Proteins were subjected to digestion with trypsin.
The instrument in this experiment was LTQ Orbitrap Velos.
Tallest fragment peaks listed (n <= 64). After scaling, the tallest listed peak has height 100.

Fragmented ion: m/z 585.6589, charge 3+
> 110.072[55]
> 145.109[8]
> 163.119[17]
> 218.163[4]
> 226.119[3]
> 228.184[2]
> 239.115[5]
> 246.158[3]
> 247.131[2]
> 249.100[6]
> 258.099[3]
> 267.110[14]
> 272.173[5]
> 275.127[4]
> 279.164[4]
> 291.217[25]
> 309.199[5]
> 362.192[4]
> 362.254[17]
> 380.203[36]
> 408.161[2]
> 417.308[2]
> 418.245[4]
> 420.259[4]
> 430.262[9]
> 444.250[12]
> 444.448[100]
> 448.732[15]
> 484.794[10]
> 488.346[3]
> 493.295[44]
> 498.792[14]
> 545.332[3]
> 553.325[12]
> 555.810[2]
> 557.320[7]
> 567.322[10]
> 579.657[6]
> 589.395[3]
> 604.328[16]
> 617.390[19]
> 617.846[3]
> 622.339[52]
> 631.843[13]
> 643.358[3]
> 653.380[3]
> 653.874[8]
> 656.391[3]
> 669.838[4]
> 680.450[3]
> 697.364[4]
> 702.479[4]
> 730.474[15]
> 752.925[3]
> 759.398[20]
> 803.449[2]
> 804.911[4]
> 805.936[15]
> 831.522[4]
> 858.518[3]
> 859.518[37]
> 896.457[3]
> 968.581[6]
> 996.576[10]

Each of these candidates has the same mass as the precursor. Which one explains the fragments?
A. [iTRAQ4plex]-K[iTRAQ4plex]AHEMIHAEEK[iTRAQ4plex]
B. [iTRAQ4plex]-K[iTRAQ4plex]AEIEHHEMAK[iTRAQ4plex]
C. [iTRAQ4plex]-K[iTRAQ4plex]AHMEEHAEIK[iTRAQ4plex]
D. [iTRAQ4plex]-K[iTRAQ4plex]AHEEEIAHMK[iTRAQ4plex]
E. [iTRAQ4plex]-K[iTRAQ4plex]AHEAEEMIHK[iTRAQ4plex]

Best fit: B

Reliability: firm, 99%
Interpreted peaks:
y1: 291.217
y2: 362.254
y3: 493.295
y4: 622.339
y5: 759.398
y5^2: 380.203
y6: 896.457
y6^2: 448.732
y10^2: 669.838
b1: 417.308
b2: 488.346
b3: 617.390
b3^2: 309.199
b4: 730.474
b5: 859.518
b5^2: 430.262
b6: 996.576
b6^2: 498.792
b7^2: 567.322
b8^2: 631.843
b9^2: 697.364
y4-H2O: 604.328
a3: 589.395
a4: 702.479
a5: 831.522
a6: 968.581
parent-H2O^3: 579.657
internal EH-CO: 239.115
internal HH-CO: 247.131
internal EH-H2O: 249.100
internal EH: 267.110
internal HH: 275.127
imm H: 110.072
cleaved tag: 145.109